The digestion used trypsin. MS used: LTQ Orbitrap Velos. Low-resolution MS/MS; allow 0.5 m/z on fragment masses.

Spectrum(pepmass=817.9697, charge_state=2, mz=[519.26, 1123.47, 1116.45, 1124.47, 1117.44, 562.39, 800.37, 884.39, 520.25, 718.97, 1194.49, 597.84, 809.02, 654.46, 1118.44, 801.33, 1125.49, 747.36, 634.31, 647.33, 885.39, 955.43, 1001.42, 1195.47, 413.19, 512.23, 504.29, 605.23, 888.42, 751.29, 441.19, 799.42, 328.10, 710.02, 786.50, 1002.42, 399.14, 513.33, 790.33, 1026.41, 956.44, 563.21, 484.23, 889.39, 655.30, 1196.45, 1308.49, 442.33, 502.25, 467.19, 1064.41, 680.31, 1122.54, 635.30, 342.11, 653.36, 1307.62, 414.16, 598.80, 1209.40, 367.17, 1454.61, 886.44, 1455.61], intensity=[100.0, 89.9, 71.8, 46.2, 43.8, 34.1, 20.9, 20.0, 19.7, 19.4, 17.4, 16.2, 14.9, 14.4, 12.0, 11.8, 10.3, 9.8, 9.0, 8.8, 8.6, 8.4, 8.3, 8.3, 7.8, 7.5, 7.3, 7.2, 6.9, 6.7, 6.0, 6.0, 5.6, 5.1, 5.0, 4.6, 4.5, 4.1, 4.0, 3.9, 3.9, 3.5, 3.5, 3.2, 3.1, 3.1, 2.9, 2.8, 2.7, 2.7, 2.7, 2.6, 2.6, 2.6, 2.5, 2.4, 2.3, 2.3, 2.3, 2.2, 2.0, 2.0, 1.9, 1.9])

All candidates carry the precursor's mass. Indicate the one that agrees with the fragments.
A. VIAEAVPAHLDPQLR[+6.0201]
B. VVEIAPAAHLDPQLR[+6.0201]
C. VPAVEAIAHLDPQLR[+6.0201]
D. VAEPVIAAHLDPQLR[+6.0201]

B, i.e. VVEIAPAAHLDPQLR[+6.0201]. Ion matches (b and y): 14 for A, 24 for B, 14 for C and 14 for D.

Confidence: 0.99
Identified fragments: 519.26 (y4), 634.31 (y5), 747.36 (y6), 884.39 (y7), 955.43 (y8), 1026.41 (y9), 1123.47 (y10), 562.39 (y10^2), 1194.49 (y11), 597.84 (y11^2), 1307.62 (y12), 654.46 (y12^2), 328.10 (b3), 441.19 (b4), 512.23 (b5), 680.31 (b7), 751.29 (b8), 888.42 (b9), 1001.42 (b10), 1116.45 (b11), 1454.61 (b14), 502.25 (y4-NH3), 413.19 (a4), 484.23 (a5), 718.97 (y13^2 or b14-H2O^2), 809.02 (parent-H2O^2), 520.25 (y4+i), 635.30 (y5+i), 885.39 (y7+i), 889.39 (b9+i), 956.44 (y8+i), 1002.42 (b10+i), 1117.44 (b11+i), 1124.47 (y10+i), 1455.61 (b14+i)